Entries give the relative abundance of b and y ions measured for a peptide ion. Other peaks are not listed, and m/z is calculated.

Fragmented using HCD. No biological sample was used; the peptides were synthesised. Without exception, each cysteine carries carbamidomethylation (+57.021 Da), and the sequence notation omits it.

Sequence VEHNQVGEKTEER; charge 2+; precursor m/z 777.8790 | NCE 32
<pre>
175.119[110] "y1"
304.162[160] "y2"
366.177[170] "b3"
480.220[90] "b4"
534.252[100] "y4"
595.294[110] "y10++"
608.279[140] "b5"
662.347[120] "y5"
663.823[1000] "y11++"
707.347[160] "b6"
728.345[130] "y12++"
848.411[330] "y7"
947.479[270] "y8"
1075.538[200] "y9"
1189.581[310] "y10"
</pre>

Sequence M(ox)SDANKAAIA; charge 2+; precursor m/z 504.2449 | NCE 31
<pre>
203.139[360] "y2"
235.075[220] "b2"
274.176[20] "y3"
332.142[30] "b6++"
350.102[100] "b3"
367.661[200] "b7++"
403.179[350] "b8++"
421.139[50] "b4"
459.721[50] "b9++"
473.308[50] "y5"
535.182[80] "b5"
587.351[70] "y6"
663.277[60] "b6"
734.314[200] "b7"
773.415[120] "y8"
805.351[1000] "b8"
860.447[90] "y9"
918.435[40] "b9"
</pre>

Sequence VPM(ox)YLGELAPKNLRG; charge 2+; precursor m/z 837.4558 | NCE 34
<pre>
197.128[140] "b2"
232.140[40] "y2"
344.164[220] "b3"
345.224[20] "y3"
459.267[70] "y4"
507.227[130] "b4"
584.346[70] "y11++"
620.311[70] "b5"
665.878[70] "y12++"
684.415[660] "y6"
739.395[70] "y13++"
755.452[400] "y7"
787.922[290] "y14++"
868.536[350] "y8"
997.579[170] "y9"
1054.600[1000] "y10"
1167.684[360] "y11"
1330.748[270] "y12"
1477.783[50] "y13"
</pre>

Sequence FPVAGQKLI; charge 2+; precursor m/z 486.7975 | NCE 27
<pre>
132.102[150] "y1"
245.128[360] "b2"
245.186[150] "y2"
344.197[140] "b3"
373.281[80] "y3"
413.263[1000] "y8++"
415.234[110] "b4"
421.250[200] "b8++"
472.255[20] "b5"
501.340[10] "y4"
558.361[170] "y5"
600.314[100] "b6"
629.398[500] "y6"
728.466[440] "y7"
825.519[190] "y8"
841.493[110] "b8"
</pre>

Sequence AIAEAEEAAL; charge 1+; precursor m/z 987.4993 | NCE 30
<pre>
185.128[474] "b2"
203.139[168] "y2"
256.166[695] "b3"
385.208[1000] "b4"
456.245[526] "b5"
585.288[684] "b6"
714.330[726] "b7"
785.368[484] "b8"
856.405[168] "b9"
</pre>

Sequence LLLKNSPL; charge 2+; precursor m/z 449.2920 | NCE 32
<pre>
227.175[510] "b2"
229.155[860] "y2"
316.187[150] "y3"
335.218[30] "b6++"
340.259[40] "b3"
430.230[70] "y4"
468.354[40] "b4"
558.325[380] "y5"
669.429[320] "b6"
671.409[1000] "y6"
784.493[220] "y7"
</pre>

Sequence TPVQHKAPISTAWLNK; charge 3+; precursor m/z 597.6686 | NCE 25
<pre>
147.113[67] "y1"
199.108[133] "b2"
261.156[133] "y2"
298.176[133] "b3"
346.198[133] "b6++"
381.716[400] "b7++"
426.235[67] "b4"
430.243[133] "b8++"
486.785[600] "b9++"
515.290[1000] "y9++"
530.301[200] "b10++"
550.809[133] "y10++"
560.319[200] "y4"
563.294[67] "b5"
580.825[67] "b11++"
614.856[133] "y11++"
616.343[133] "b12++"
631.356[133] "y5"
683.385[267] "y12++"
691.389[133] "b6"
709.383[200] "b13++"
732.404[200] "y6"
747.415[200] "y13++"
762.426[467] "b7"
765.925[200] "b14++"
796.949[333] "y14++"
819.436[667] "y7"
822.946[133] "b15++"
845.475[133] "y15++"
932.520[133] "y8"
1029.573[333] "y9"
</pre>

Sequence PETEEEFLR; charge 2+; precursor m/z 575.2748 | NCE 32
<pre>
175.119[140] "y1"
227.103[380] "b2"
288.203[40] "y2"
328.150[70] "b3"
435.271[80] "y3"
457.193[10] "b4"
564.314[110] "y4"
586.235[10] "b5"
693.357[230] "y5"
822.399[190] "y6"
923.447[1000] "y7"
1052.490[480] "y8"
</pre>

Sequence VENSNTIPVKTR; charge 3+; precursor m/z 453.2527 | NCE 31
<pre>
175.119[40] "y1"
229.118[110] "b2"
276.167[30] "y2"
300.695[110] "y5++"
343.161[10] "b3"
404.262[60] "y3"
464.782[20] "y8++"
503.330[50] "y4"
508.298[40] "y9++"
544.236[10] "b5"
565.320[70] "y10++"
600.383[1000] "y5"
629.841[40] "y11++"
645.284[30] "b6"
713.467[80] "y6"
814.515[70] "y7"
928.557[40] "y8"
1015.589[20] "y9"
</pre>

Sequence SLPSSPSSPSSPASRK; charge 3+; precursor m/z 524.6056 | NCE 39
<pre>
147.113[30] "y1"
201.123[160] "b2"
279.672[470] "y5++"
303.214[20] "y2"
323.188[90] "y6++"
390.246[100] "y3"
415.230[210] "y8++"
458.746[120] "y9++"
461.283[260] "y4"
502.262[30] "y10++"
550.788[300] "y11++"
558.336[1000] "y5"
594.304[100] "y12++"
637.820[50] "y13++"
645.368[340] "y6"
686.347[70] "y14++"
732.400[330] "y7"
829.453[780] "y8"
916.485[190] "y9"
1003.517[200] "y10"
1100.569[250] "y11"
1187.601[60] "y12"
1274.634[60] "y13"
</pre>

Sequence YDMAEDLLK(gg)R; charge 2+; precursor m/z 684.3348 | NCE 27
<pre>
175.119[430] "y1"
279.098[570] "b2"
410.138[340] "b3"
417.257[200] "y2"
481.175[100] "b4"
530.341[310] "y3"
545.290[450] "y8++"
602.803[140] "y9++"
643.425[140] "y4"
758.452[610] "y5"
887.495[840] "y6"
958.532[1000] "y7"
1089.572[440] "y8"
1204.599[100] "y9"
</pre>